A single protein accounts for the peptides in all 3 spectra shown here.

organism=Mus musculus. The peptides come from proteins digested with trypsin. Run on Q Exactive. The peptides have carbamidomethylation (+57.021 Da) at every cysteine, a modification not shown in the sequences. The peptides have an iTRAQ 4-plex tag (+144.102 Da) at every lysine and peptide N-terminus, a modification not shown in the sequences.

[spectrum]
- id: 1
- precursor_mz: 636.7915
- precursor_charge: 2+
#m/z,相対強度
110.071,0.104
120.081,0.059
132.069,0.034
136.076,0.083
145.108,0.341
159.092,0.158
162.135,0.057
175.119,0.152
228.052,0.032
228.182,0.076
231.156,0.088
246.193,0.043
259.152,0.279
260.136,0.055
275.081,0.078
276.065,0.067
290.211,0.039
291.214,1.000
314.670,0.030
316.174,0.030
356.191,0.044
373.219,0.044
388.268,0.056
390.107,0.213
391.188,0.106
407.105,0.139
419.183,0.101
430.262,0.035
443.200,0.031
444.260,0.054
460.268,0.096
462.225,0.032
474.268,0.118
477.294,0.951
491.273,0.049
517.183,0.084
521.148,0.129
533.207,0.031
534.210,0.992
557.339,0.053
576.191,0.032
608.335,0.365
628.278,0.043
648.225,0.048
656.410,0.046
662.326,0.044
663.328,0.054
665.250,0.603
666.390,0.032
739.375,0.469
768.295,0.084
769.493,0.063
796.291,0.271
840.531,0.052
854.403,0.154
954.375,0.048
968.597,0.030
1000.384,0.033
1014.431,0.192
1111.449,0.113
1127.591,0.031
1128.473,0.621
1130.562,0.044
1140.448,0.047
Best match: NCDMMWK [almost certain]
Labelled peaks:
| m/z | ion |
|---|---|
| 291.214 | y1 |
| 534.210 | b3 |
| 477.294 | y2 |
| 665.250 | b4 |
| 739.375 | y4 |
| 608.335 | y3 |
| 145.108 | intact tag |
| 259.152 | b1 |
| 796.291 | b5 |
| 1014.431 | y6 |
| 159.092 | imm. W |
| 854.403 | y5 |
| 407.105 | CDM internal |
| 391.188 | a2 |
| 419.183 | b2 |
| 460.268 | y2-NH3 |
| 231.156 | a1 |
| 517.183 | b3-NH3 |
| 768.295 | a5 |
| 276.065 | CD internal |
| 648.225 | b4-NH3 |
| 628.278 | parent-NH3^2 |

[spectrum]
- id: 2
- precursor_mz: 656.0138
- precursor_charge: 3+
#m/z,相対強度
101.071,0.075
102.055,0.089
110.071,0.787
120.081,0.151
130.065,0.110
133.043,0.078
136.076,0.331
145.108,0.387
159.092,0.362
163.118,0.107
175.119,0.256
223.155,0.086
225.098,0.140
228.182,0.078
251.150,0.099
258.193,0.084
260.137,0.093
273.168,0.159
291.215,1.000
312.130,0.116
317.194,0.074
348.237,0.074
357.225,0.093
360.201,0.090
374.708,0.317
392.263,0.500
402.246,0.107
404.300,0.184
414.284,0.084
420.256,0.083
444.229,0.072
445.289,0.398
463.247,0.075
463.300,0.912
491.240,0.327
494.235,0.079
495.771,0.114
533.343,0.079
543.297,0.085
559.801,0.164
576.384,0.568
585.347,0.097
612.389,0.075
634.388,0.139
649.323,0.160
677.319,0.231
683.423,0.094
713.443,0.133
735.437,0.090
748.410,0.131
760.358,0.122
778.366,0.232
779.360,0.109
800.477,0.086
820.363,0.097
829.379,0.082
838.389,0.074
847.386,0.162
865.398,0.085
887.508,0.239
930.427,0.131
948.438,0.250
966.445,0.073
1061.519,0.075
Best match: QSMWTSTISSHLATK [almost certain]
Labelled peaks:
| m/z | ion |
|---|---|
| 291.215 | y1 |
| 463.300 | y3 |
| 110.071 | imm. H |
| 576.384 | y4 |
| 392.263 | y2 |
| 445.289 | y3-H2O |
| 145.108 | intact tag |
| 159.092 | imm. W |
| 491.240 | b3 |
| 948.438 | b7-H2O |
| 887.508 | y7 |
| 778.366 | b5 |
| 677.319 | b4 |
| 847.386 | b6-H2O |
| 649.323 | a4 |
| 273.168 | b1 |
| 225.098 | SH internal |
| 713.443 | y5 |
| 760.358 | b5-H2O |
| 312.130 | SSH internal |
| 251.150 | HL internal |
| 357.225 | y5^2 |
| 360.201 | b2 |
| 800.477 | y6 |
| 223.155 | HL-CO internal |
| 865.398 | b6 |
| 463.247 | a3 |
| 1061.519 | b8-H2O |
| 101.071 | imm. Q |
| 966.445 | b7 |

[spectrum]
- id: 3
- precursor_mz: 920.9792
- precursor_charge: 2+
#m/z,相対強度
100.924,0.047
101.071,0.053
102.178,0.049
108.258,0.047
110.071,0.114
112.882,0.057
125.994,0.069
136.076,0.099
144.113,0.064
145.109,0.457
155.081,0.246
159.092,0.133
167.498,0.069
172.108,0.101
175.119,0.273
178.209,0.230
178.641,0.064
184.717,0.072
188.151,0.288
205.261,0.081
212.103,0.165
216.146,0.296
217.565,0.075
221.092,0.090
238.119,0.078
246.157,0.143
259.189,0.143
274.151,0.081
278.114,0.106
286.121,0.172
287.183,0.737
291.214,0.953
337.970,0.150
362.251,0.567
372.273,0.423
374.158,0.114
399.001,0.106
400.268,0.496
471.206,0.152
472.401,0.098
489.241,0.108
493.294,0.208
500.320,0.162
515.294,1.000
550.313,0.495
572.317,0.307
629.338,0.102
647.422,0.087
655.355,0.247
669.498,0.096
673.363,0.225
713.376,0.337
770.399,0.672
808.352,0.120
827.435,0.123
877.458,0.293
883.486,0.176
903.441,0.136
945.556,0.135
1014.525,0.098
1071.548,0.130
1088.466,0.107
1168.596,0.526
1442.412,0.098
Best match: AALDGTPGMIGYGMAK [almost certain]
Labelled peaks:
| m/z | ion |
|---|---|
| 515.294 | b4 |
| 291.214 | y1 |
| 287.183 | b2 |
| 770.399 | y6 |
| 362.251 | y2 |
| 1168.596 | y10 |
| 400.268 | b3 |
| 550.313 | y4 |
| 145.109 | intact tag |
| 372.273 | a3 |
| 713.376 | y5 |
| 572.317 | b5 |
| 216.146 | b1 |
| 188.151 | a1 |
| 655.355 | b6-H2O |
| 155.081 | PG internal |
| 673.363 | b6 |
| 493.294 | y3 |
| 883.486 | y7 |
| 286.121 | PGM internal |
| 259.189 | a2 |
| 827.435 | b8 |
| 278.114 | GYG internal |
| 136.076 | imm. Y |
| 1014.525 | y8 |
| 221.092 | GY internal |

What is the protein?
Dihydropteridine reductase (Qdpr, Q8BVI4).

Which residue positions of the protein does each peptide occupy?
NCDMMWK (100-106), QSMWTSTISSHLATK (107-121), AALDGTPGMIGYGMAK (136-151).

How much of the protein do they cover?
The covered part amounts to 38 of 241 residues (16%).